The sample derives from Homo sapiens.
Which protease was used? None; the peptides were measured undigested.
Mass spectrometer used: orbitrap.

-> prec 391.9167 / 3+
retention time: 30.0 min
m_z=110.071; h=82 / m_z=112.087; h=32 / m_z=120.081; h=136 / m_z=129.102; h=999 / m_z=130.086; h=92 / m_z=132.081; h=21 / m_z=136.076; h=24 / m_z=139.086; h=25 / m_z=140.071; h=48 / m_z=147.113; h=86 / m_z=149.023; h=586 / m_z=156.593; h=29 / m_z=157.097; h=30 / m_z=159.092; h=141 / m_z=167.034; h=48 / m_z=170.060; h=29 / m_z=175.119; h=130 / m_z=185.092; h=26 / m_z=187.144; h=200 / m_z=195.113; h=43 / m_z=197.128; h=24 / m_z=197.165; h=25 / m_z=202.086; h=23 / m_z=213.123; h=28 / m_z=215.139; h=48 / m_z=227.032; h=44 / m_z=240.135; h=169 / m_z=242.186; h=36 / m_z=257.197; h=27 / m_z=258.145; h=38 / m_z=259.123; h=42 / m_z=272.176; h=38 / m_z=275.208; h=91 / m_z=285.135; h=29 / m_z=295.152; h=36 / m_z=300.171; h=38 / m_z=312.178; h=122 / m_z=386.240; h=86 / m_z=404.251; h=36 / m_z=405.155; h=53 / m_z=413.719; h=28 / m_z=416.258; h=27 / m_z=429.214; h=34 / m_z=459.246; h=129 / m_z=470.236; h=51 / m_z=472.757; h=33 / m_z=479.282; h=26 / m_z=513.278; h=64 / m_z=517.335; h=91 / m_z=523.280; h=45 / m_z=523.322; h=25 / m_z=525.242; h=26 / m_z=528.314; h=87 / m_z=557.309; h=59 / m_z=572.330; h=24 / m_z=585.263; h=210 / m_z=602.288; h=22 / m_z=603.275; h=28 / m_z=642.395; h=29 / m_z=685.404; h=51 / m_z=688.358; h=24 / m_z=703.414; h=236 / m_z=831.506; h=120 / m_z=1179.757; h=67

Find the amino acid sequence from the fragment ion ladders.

With a charge of 3+, the precursor at m/z 391.9167 amounts to 1172.728 Da as a neutral molecule.

The y series goes from the C-terminus, and its starting value is water plus a proton (19.018):
y1 147.113: +128.095 = K
y2 275.208: +128.095 = K
y3 404.251: +129.043 = E
y4 517.335: +113.084 = L/I
y5 703.414: +186.079 = W
y6 831.506: +128.092 = K
Remainder from the last y ion to MH+: 342.23 = a stretch of undetermined residues

These steps get as far as [342.23 Da]KWLEKK, leaving the gaps open. L stands for leucine or isoleucine, which have the same mass.

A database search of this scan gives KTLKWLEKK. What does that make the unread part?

KTL accounts for the 342.23 gap (calc. 342.227).
Whole peptide: calculated 1172.728 Da, measured 1172.728.

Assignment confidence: 99%
Ions assigned:
129.102	y1-H2O
130.086	y1-NH3
147.113	y1
159.092	imm(W)
213.123	b2-NH3
257.197	y2-H2O
275.208	y2
386.240	parent-NH3+++
404.251	y3
416.258	y6++
429.214	internal-WLE
517.335	y4
523.322	y8++
557.309	internal-KWLE
685.404	y5-H2O
703.414	y5
831.506	y6